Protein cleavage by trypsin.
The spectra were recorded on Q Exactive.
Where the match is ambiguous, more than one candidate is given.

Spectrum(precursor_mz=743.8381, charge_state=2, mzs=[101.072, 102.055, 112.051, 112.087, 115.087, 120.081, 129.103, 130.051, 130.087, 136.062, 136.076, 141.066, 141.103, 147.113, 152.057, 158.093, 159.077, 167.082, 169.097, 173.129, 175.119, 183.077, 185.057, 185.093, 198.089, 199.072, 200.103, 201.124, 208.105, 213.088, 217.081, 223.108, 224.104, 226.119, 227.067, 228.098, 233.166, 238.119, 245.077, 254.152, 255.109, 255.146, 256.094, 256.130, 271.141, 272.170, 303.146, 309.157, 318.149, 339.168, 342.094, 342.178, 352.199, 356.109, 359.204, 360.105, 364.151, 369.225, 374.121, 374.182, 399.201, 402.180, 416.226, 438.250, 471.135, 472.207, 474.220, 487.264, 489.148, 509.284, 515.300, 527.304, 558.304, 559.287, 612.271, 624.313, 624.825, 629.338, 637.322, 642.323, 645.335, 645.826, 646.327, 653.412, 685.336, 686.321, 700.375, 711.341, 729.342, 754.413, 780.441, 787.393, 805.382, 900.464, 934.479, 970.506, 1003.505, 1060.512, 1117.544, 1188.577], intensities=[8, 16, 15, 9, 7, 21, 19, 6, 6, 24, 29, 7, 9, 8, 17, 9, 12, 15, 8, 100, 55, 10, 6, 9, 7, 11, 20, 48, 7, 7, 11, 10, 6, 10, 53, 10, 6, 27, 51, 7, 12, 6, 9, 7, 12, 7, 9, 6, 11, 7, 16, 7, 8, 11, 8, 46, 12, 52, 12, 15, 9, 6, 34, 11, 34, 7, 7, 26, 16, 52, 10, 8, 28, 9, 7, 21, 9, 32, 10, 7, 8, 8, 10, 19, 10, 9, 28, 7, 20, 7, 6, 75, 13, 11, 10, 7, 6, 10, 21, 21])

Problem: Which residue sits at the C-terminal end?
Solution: Arginine, R.

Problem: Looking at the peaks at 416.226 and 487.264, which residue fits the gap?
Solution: The spacing comes out at 71.038. That corresponds to alanine (A), residue mass 71.037.

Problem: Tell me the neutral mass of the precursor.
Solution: The expression (m/z − 1.00728) × 2 evaluates to 1485.662 Da.

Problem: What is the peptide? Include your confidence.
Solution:
* SIAGGS(+79.97)FSAAAAGPSR	0.90
* SIAGGSFS(+79.97)AAAAGPSR	0.05
Same sequence; the site is what is uncertain.

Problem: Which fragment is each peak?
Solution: 173.129 is a2 | 175.119 is y1 | 201.124 is b2 | 416.226 is y4 | 629.338 is y7 | 700.375 is y8 | 558.304 is y6 | 487.264 is y5 | 120.081 is Imm-F | 1188.577 is y14-H3PO4 | 1117.544 is y13-H3PO4 | 200.103 is internal-AAG | 271.141 is internal-AAAG | 934.479 is y10 | 1060.512 is y12-H3PO4 | 226.119 is internal-AGP | 158.093 is y1-NH3 | 112.087 is Imm-R-NH3 | 399.201 is y4-NH3 | 359.204 is y3 | 254.152 is b3-H2O | 342.178 is y3-NH3 | 1003.505 is y11-H3PO4